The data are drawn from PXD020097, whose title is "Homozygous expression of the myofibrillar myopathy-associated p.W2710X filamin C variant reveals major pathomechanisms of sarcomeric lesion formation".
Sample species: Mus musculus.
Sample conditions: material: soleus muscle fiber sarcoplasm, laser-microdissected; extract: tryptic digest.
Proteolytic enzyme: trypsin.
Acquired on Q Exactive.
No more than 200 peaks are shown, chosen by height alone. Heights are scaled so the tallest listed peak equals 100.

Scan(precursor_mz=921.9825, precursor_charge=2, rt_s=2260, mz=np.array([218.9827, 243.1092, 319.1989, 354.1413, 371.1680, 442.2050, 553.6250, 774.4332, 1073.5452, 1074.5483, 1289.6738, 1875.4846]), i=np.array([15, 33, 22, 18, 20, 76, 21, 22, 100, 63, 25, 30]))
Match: (cam)-NAAGAISKPSDSTGPITAK 0.40 or something unlisted 0.60
Peak assignments: 243.1092 [b2], 319.1989 [y3], 354.1413 [b4-NH3], 371.1680 [b4], 442.2050 [b5], 774.4332 [y8], 1073.5452 [y11], 1074.5483 [y11 13C]